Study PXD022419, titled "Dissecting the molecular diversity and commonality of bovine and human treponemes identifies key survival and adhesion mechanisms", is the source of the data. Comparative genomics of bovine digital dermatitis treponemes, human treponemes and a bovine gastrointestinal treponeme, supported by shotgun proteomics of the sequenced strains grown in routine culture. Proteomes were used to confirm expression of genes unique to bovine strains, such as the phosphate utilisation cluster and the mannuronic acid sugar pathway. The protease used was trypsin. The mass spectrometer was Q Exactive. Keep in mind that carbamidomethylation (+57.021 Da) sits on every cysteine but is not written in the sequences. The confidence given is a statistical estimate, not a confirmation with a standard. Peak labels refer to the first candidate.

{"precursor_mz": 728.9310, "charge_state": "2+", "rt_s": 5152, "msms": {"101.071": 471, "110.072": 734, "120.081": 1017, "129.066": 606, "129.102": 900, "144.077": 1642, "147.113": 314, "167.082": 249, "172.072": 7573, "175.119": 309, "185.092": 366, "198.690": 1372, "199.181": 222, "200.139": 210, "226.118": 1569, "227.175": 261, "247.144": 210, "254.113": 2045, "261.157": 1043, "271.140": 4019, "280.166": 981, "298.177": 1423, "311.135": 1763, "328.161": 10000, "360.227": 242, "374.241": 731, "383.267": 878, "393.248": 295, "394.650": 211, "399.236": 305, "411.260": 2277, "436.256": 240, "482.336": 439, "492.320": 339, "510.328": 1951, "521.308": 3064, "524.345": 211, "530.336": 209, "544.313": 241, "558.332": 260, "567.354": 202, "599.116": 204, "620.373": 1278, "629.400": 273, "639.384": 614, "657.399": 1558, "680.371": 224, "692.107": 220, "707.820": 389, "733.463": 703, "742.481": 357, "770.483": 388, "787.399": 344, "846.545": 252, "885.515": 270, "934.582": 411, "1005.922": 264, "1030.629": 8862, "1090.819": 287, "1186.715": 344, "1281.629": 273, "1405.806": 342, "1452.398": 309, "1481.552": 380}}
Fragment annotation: 147.113 (y1+ +K) | 261.157 (y2+ +N) | 374.241 (y3+ +L) | 521.308 (y4+ +F) | 620.373 (y5+ +V) | 733.463 (y6+ +I) | 846.545 (y7+ +I) | 1030.629 (y9+ +PS) | 1186.715 (y11+ +GV) | 172.072 (b1+ +[Carbamyl]-Q) | 271.140 (b2+ +V) | 328.161 (b3+ +G) | 129.102 (y1-H2O+) | 254.113 (b2-NH3+) | 311.135 (b3-NH3+) | 144.077 (a1+) | 167.082 (internal PS-H2O) | 185.092 (internal PS) | 199.181 (internal II-CO) | 227.175 (internal II) | 247.144 (internal VF) | 280.166 (internal PSI-H2O) | 298.177 (internal PSI) | 360.227 (internal IVF) | 411.260 (internal PSII) | 510.328 (internal PSIIV) | 657.399 (internal PSIIVF) | 101.071 (imm(Q)) | 120.081 (imm(F))
Call: [Carbamyl]-QVGVPSIIVFLNK
Confidence in the match: fairly confident
Modifications: carbamylation on the N-terminus | Elemental formula: C68H113N17O18 | Monoisotopic mass: 1455.8450 Da | Precursor error: +1.7 ppm | Share of listed intensity explained: 80% | Bonds covered: 11 of 12 | Neutral mass: 1455.847 Da | Stretches of unproven order: P5-S6